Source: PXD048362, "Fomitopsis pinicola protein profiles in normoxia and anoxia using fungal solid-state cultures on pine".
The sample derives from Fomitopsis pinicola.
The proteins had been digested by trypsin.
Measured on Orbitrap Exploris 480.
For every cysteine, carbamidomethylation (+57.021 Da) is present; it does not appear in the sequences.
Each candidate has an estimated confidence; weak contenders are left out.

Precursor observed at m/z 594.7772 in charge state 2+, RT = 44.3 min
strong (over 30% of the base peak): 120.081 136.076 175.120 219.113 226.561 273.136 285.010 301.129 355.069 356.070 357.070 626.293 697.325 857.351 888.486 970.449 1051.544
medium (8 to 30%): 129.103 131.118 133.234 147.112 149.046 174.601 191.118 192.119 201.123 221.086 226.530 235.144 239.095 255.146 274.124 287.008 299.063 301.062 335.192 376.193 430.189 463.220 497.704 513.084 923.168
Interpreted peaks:
* 120.081 = F immonium
* 136.076 = Y immonium
* 175.120 = y1
* 191.118 = a2
* 219.113 = b2
* 376.193 = y4
* 463.220 = y5
* 626.293 = y6
* 697.325 = y7
* 857.351 = y8
* 970.449 = y9
Proposed peptides: {"FALCAYSSGGR": 0.99}
Modifications: only the fixed ones
Elemental formula: C51H77N15O16S
Error: +0.4 ppm
Share of listed intensity explained: 37%
Precursor neutral mass: 1187.540 Da